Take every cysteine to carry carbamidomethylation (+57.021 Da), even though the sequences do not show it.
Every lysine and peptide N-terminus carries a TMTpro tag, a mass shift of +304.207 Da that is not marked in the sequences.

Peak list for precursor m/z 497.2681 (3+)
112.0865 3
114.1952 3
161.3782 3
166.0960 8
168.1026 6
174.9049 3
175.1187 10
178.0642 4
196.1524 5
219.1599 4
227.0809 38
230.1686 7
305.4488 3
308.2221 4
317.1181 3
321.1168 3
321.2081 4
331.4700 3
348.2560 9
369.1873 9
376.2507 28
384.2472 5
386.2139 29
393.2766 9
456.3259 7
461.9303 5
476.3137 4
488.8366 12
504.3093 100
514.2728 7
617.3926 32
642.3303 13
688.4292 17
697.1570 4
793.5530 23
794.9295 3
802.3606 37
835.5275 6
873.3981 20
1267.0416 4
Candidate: AQIACQQPNR
Match confidence: near certain, 99%
Modified residues: only the fixed ones; Elemental formula: C55[13C]7H105N19[15N]2O19S; Matched intensity: 64%; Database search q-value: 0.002; Precursor neutral mass: 1488.782 Da
Matched peaks: 112.09 [R-NH3 immonium] | 175.12 [y1] | 348.26 [a1] | 369.19 [y3-NH3] | 376.25 [b1] | 386.21 [y3] | 476.31 [a2] | 504.31 [b2] | 514.27 [y4] | 617.39 [b3] | 642.33 [y5] | 688.43 [b4] | 802.36 [y6] | 873.40 [y7]

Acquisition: The digesting enzyme was trypsin. Measurements were performed with Orbitrap Exploris 480 as the instrument. Fragments with a clear isotope pattern were recalculated as singly charged ions.